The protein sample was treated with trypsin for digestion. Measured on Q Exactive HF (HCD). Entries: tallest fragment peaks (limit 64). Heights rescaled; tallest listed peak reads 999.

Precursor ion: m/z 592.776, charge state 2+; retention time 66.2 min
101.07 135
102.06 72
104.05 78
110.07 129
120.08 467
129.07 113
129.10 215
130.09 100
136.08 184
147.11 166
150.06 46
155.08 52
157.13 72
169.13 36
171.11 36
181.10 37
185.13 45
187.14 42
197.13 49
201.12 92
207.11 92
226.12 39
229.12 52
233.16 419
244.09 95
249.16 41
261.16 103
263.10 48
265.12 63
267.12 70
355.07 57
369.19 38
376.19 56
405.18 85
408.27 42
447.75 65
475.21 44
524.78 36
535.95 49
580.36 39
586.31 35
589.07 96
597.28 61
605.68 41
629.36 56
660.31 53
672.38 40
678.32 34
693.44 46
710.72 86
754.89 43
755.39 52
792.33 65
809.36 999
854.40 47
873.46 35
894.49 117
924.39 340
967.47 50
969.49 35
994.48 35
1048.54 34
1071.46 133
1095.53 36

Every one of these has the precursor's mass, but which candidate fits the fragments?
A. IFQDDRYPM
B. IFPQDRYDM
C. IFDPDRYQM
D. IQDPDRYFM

C, that is, IFDPDRYQM. In terms of matched b and y ions, the counts are 4 for A, 4 for B, 8 for C and 2 for D.

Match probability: 0.98
Labelled peaks: 101.07: Q immonium; 104.05: M immonium; 120.08: F immonium; 136.08: Y immonium; 150.06: y1; 233.16: a2; 261.16: b2; 263.10: int FD; 369.19: int PDR; 376.19: b3; 405.18: y6²⁺; 597.28: y4; 660.31: int PDRYQ; 792.33: y6-NH3; 809.36: y6; 924.39: y7; 1071.46: y8